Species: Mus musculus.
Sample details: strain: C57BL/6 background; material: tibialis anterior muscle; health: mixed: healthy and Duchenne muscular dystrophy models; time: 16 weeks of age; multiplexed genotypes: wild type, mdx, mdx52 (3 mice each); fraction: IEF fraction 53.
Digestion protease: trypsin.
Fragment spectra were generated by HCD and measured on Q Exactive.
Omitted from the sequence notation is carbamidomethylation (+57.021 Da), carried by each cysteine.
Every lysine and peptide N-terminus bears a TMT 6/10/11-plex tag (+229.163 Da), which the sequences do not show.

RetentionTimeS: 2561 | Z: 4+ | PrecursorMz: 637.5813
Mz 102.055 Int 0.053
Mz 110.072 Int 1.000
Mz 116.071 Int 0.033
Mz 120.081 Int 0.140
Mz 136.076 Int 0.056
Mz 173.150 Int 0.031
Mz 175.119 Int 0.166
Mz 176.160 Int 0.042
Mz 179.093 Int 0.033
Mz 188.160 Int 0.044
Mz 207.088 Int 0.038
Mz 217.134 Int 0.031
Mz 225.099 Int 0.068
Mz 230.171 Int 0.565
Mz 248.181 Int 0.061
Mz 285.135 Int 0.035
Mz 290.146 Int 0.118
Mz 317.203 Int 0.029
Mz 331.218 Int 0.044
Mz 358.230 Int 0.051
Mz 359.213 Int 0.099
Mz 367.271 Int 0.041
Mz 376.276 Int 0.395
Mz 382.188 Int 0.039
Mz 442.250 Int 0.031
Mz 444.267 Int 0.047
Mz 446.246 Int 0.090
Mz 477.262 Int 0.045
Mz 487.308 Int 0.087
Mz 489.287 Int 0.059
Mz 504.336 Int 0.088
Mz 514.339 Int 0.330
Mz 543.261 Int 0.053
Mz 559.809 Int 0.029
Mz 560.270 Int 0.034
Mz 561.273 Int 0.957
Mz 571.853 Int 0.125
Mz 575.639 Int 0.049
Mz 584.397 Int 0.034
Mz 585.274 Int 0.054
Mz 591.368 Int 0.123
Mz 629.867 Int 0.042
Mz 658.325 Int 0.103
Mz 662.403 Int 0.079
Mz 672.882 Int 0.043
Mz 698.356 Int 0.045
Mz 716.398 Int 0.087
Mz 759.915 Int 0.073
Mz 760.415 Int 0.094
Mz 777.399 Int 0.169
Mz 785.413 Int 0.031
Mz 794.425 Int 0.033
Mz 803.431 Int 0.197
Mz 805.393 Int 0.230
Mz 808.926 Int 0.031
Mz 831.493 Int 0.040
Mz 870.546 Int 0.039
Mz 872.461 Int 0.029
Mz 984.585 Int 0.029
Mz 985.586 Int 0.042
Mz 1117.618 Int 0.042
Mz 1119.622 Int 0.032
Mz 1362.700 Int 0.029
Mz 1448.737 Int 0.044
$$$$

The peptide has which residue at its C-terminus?
Lysine [K].

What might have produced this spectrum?
ESDPFHSSSSDDFFKK
Confidence: secure, 99%

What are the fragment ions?
y1 376.276, y2^2 367.271, y4^2 514.339, y5^2 571.853, y7^2 672.882, y8^2 716.398, y9^2 759.915, y10^2 803.431, b1 359.213, b2 446.246, b3 561.273, b4 658.325, b5 805.393, y10-18^2 794.425, b3-18 543.261, a1 331.218, a5 777.399, internal HS-18 207.088, internal HS 225.099, internal FH 285.135, internal PFH 382.188, imm E 102.055, imm H 110.072, imm F 120.081, whole tag 230.171, y9^2 M+1 760.415

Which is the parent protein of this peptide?
Epidermal growth factor receptor substrate 15-like 1 (Eps15l1, Q60902), residues 663 to 678.

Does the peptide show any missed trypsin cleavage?
The number of missed sites is 1: after K15.